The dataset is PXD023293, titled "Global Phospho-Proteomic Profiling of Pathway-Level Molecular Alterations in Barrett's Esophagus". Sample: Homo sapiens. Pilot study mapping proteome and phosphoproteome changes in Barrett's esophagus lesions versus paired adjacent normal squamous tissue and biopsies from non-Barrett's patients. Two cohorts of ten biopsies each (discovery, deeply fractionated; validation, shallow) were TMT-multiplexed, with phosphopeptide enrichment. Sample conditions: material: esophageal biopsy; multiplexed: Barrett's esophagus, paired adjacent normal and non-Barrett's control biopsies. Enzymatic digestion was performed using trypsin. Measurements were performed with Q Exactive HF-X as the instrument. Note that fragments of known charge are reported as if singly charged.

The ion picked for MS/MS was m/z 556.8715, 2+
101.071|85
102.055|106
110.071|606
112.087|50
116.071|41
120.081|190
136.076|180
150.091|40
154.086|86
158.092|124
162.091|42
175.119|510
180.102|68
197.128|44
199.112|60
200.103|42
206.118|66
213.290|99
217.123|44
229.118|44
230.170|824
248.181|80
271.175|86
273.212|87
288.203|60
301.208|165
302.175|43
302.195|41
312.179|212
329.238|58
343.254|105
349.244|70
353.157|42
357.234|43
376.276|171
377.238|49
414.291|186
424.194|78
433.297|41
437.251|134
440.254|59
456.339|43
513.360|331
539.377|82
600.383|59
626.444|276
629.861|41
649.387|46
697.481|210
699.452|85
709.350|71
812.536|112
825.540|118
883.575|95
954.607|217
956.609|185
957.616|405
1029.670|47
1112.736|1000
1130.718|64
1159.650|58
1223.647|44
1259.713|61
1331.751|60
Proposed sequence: [TMT6plex]-ALVLAQIR [near certain, 99%]
Modified residues: a TMT 6/10/11-plex tag on the N-terminus
Chemical formula: C48[13C]4H94N13[15N]O12
Theoretical neutral mass: 1111.7280 Da
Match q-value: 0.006
Neutral mass: 1111.728 Da
Residues the ladder does not order: none
Assigned peaks:
1112.736 → parent
230.170 → tag ion
175.119 → y1
513.360 → b3
626.444 → b4
697.481 → b5
414.291 → b2
301.208 → b1
158.092 → y1-NH3
825.540 → b6
812.536 → y7
273.212 → a1
271.175 → y2-NH3
699.452 → y6
101.071 → imm. Q
288.203 → y2
600.383 → y5
112.087 → imm. R-NH3